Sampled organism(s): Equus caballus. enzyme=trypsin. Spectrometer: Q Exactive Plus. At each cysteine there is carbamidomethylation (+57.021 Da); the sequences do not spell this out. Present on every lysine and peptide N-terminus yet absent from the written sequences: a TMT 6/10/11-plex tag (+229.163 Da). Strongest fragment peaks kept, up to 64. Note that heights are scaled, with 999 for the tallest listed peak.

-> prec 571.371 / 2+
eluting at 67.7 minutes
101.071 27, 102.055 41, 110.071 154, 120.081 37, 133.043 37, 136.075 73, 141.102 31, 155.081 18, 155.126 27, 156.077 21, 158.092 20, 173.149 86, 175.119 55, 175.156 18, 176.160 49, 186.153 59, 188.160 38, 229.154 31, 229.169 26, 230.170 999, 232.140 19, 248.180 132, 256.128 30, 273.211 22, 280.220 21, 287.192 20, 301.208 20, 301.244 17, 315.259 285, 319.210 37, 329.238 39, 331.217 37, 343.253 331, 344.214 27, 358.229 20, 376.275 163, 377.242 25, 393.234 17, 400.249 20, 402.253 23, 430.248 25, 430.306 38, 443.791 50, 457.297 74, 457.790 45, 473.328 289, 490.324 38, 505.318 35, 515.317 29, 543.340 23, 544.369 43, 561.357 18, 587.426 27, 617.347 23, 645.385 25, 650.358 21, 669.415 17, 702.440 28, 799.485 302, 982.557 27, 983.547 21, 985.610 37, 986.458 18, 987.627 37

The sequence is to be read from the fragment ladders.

Precursor m/z = 571.371, charge = 2+, neutral mass = 1140.727 Da.

y series | from C-terminus | start H2O + H+ (19.018):
y1 376.275: +357.257 = K(+229.16)
y2 473.328: +97.053 = P
y3 544.369: +71.041 = A
y5 702.440: +158.071 = a gap that could be A + S, or G + T
y6 799.485: +97.045 = P
Beyond the last y ion, up to the whole peptide (MH+): 342.25 = L/I with the terminal +229.16

With a proton (1.007) as the starting point, the b ladder from the N-terminus reads:
b1 343.253: +342.246 = L/I with the terminal +229.16
b ion 669.415: +326.162 = an open gap
How far from the last b ion to MH+ minus water? 454.31 = a gap that could be K(+229.16) + P

What the steps support is LP[158.071]APK; they leave the rest open. Mass does not tell L from I, so L stands for either.

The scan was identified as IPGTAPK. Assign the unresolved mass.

Gap 158.071 -> GT (158.069)
Whole peptide: calculated 1140.727 Da, measured 1140.727.

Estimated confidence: good
Could also be: LPGTAPK - speculative
Annotation (best match):
376.275,y1
473.328,y2
544.369,y3
702.440,y5
799.485,y6
400.249,y6²⁺
343.253,b1
669.415,b5
315.259,a1
256.128,int. PGT
230.170,intact tag